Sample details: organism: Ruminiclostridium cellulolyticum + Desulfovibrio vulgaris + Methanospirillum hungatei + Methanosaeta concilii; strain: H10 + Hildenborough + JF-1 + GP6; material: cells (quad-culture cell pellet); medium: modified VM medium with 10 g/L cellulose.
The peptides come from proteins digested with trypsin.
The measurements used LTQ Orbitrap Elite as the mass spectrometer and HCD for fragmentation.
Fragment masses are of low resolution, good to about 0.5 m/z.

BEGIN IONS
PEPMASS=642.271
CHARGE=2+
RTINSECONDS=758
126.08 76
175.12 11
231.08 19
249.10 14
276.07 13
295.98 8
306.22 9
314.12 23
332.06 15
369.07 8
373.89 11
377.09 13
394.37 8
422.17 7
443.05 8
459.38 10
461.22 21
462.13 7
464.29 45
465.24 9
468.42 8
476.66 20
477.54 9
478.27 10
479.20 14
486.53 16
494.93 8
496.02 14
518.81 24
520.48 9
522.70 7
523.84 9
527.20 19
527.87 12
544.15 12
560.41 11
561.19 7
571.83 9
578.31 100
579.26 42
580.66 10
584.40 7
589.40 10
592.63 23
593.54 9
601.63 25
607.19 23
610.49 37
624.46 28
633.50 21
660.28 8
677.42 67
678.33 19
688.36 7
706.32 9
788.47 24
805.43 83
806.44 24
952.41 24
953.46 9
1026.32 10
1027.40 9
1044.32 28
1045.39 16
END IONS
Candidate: DDTM(ox)QVNGTMR
Probability correct: 0.99
Close rivals: none
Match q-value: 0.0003; Protein match: Peptidase S74 domain-containing protein (Ccel_1515, B8I241); Location: 463-473; Stretches of unproven order: G8-T9
Fragment ions:
175.12,y1
306.22,y2
464.29,y4
578.31,y5
677.42,y6
805.43,y7
952.41,y8
231.08,b2
332.06,b3
479.20,b4
607.19,b5
706.32,b6
660.28,y6-NH3
314.12,b3-H2O
461.22,b4-H2O
688.36,b6-H2O
633.50,prec-H2O^2
465.24,y4 13C
579.26,y5 13C
678.33,y6 13C
806.44,y7 13C
953.46,y8 13C